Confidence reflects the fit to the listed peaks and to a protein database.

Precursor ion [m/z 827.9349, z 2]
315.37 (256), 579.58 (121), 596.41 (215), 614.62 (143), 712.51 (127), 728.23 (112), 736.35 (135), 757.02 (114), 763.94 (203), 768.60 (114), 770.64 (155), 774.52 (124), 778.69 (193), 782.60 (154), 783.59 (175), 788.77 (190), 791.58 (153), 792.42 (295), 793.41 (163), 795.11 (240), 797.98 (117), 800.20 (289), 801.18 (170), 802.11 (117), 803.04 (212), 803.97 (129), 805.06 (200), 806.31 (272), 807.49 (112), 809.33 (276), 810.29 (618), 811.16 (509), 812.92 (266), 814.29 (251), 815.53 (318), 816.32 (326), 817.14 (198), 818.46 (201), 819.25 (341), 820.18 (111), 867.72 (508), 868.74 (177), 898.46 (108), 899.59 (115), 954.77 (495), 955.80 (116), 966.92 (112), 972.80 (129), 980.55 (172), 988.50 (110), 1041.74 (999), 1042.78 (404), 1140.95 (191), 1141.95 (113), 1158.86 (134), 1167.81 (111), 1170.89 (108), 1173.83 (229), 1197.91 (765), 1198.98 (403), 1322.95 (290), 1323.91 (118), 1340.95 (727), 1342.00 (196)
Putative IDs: {"EAASVGVSSPLGDGIPAK": "secure"}
Modifications: none
Formula: C71H119N19O26
Calculated mass: 1653.8574 Da
Mass error: -1.3 ppm
Share of listed intensity explained: 45%
Bond coverage: 9 of 17
Protein match: ADP,ATP carrier protein (SELMODRAFT_101296, D8RTL8)
Protein positions: 77-94
Species: Selaginella moellendorffii
Order taken from the database: E1-A2, A3-V5, L11-D13, G14-I15, P16-K18
Peaks accounted for: 1041.74 y11, 1197.91 y13, 1340.95 b15, 867.72 y9, 954.77 y10, 1042.78 y11 13C, 1198.98 y13 13C, 819.25 precursor-H2O++, 1322.95 b15-H2O, 315.37 y3, 596.41 b7-H2O, 1342.00 b15 13C, 1140.95 y12, 868.74 y9 13C, 770.64 y8, 614.62 b7, 1323.91 b15-H2O 13C, 955.80 y10 13C, 1141.95 y12 13C, 728.23 y16++, 1170.89 b13

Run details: The biological material was derived from Selaginella moellendorffii. Recorded for this sample: run type: fraction series; material: green tissue; extract: native protein extract, size exclusion chromatography; fraction: SEC fraction 06. Peptides were generated by digestion with trypsin. Spectra from Orbitrap Fusion Lumos. Expect fragment mass errors of up to 0.5 m/z.